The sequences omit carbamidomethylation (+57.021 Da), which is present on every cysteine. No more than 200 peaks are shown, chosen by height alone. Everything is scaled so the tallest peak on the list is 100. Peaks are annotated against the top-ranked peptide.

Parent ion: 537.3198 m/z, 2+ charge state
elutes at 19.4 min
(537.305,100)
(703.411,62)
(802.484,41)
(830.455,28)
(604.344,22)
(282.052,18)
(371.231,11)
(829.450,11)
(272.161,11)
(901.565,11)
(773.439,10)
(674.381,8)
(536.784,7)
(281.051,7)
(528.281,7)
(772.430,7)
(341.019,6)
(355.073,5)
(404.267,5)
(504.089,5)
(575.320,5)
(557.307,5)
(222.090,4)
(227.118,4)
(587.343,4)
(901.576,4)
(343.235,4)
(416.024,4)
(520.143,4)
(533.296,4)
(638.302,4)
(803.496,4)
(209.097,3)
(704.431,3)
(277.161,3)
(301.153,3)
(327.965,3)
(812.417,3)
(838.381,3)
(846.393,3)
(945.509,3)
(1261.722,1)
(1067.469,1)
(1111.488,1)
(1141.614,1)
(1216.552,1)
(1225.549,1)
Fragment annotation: y3 404.267, y5 604.344, y6 703.411, y7 802.484, y8 901.565, b3 272.161, b4 371.231, a4 343.235
Candidate peptides:
  TAVVVAETRK (99%)
Modified residues: none
Molecular formula: C46H84N14O15
Theoretical neutral mass: 1072.6241 Da
Share of listed intensity explained: 36%
Bond coverage: 5 of 9
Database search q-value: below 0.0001
Precursor neutral mass: 1072.625 Da
Order not fixed by the main ion series: T1-A2, A6-E7, T8-K10

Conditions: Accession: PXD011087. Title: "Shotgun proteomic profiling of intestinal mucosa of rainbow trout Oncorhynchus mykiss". The material is from Oncorhynchus mykiss. Sample conditions: material: posterior intestinal mucosa; treatment: Yersinia ruckeri biotype 1 (CSF007-82) bath exposure; time: 3 days post exposure; extract: FASP tryptic digest. Digestion: trypsin. The instrument in this experiment was TripleTOF 5600.